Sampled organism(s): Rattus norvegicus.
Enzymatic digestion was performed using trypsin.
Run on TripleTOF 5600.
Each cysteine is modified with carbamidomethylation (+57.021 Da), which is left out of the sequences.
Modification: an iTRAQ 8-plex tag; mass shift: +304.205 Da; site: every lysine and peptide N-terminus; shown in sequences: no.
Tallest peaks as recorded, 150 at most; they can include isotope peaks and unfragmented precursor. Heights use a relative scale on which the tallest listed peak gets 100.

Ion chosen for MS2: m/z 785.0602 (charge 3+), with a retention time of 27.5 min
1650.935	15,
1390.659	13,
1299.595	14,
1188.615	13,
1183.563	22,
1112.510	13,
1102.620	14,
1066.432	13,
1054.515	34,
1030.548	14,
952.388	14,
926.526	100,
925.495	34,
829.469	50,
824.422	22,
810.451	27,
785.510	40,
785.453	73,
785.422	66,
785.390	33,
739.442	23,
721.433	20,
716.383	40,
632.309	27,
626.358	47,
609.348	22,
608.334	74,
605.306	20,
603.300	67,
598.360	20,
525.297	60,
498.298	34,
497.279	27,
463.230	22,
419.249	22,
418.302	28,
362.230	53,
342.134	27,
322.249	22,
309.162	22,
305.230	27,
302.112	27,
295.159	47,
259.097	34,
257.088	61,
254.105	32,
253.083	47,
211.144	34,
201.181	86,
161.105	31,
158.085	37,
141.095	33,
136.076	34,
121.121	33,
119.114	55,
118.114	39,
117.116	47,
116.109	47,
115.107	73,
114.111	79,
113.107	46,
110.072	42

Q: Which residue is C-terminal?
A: Residue: arginine (R).

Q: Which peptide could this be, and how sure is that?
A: GYTLADEEEDPLIYQHR (prob. 99%)

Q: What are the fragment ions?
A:
110.07  immonium H
113.11  reporter
114.11  reporter
115.11  reporter
116.11  reporter
117.12  reporter
118.11  reporter
119.11  reporter
121.12  reporter
136.08  immonium Y
211.14  int PL
362.23  b1+
525.30  b2+
598.36  a3+
603.30  y4+
608.33  b3-H2O+
716.38  y5+
721.43  b4-H2O+
739.44  b4+
810.45  b5+
829.47  y6+
925.50  b6+
926.53  y7+
1054.52  b7+
1183.56  b8+

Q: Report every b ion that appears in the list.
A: b1, b2, b4, b5, b6, b7 and b8.

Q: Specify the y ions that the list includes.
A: y4, y5, y6 and y7.